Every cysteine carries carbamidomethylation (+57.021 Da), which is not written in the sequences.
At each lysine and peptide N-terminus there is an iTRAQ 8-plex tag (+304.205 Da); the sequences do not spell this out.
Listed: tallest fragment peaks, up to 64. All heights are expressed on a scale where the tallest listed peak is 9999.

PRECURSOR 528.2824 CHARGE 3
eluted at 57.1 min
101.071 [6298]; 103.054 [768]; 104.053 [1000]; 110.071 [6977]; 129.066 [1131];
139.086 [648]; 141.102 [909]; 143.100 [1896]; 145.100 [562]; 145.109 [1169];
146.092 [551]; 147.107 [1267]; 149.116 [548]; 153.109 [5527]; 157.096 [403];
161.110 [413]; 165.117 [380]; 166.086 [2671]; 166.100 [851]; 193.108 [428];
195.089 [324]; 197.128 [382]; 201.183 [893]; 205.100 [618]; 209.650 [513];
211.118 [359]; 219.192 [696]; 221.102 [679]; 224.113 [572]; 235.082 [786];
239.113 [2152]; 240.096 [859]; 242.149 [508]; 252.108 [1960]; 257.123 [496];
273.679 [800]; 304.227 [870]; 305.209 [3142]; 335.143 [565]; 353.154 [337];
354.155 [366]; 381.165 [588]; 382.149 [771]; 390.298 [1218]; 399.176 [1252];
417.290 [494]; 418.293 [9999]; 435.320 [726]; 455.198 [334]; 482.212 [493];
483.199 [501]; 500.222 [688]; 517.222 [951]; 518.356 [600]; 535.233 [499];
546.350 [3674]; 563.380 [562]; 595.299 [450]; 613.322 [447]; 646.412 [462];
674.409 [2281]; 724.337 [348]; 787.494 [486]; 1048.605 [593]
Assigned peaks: 166.086 y1 | 535.233 y4 | 418.293 b1 | 546.350 b2 | 674.409 b3 | 787.494 b4 | 1048.605 b6 | 517.222 y4-H2O | 390.298 a1 | 518.356 a2 | 646.412 a3 | 335.143 int. NHT-H2O | 353.154 int. NHT | 399.176 int. FNH | 500.222 int. FNHT | 101.071 Imm-Q | 104.053 Imm-M | 110.071 Imm-H | 305.209 tag ion
ID: LQQLFNHTMF (prob. 0.99)
Modifications: only the fixed ones
Molecular formula: C66[13C]7H111N18[15N]O18S
Error: -1.7 ppm
Cleavages seen: 6 of 9
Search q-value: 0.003

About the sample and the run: Protease: trypsin. The data come from Q Exactive.